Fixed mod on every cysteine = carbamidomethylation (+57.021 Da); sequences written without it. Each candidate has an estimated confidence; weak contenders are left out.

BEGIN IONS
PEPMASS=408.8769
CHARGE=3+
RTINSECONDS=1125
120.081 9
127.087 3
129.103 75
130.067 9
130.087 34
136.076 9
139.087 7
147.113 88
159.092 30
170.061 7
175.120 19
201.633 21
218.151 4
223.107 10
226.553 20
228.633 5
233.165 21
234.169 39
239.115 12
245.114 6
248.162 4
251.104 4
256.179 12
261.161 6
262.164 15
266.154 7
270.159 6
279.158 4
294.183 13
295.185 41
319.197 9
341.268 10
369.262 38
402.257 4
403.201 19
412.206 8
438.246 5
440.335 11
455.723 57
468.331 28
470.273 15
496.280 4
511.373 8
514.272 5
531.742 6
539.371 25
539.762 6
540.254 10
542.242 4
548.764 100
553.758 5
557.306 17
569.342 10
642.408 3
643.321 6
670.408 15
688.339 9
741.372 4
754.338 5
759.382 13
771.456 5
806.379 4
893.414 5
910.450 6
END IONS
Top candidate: KWSYEEARR (prob. 0.99)
Modified residues: none
Calculated mass: 1223.6047 Da
Precursor error: +3.4 ppm
Bond coverage: 6 of 8
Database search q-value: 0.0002
Order taken from the database: Y4-E5, A7-R8
Identified fragments: y8^2+ = 548.764, y7^2+ = 455.723, imm W = 159.092, y3^2+ = 201.633, precursor-17^3+ = 403.201, y1 = 175.120, y8-17^2+ = 540.254, imm Y = 136.076, y6^2+ = 412.206, y4^2+ = 266.154, y5-17 = 643.321, y8-18^2+ = 539.762, y7 = 910.450, y4-17 = 514.272, y7-17 = 893.414, y3 = 402.257, y6-17 = 806.379
Probably co-isolated: RVIVAMTHTAK, 3+, precursor 409.57. Ions: y1 = 147.113, y2 = 218.151, b2 = 256.179, y3 = 319.197, b3 = 369.262, b4 = 468.331, b5 = 539.371, y5 = 557.306, b6 = 670.408, y7 = 759.382, b7 = 771.456

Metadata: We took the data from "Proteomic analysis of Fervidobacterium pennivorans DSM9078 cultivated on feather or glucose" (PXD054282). The sample originates from Fervidobacterium pennivorans DSM 9078. The sample: strain: DSM 9078; genome: CP003260. Proteolytic enzyme: trypsin. The instrument in this experiment was Orbitrap Exploris 480.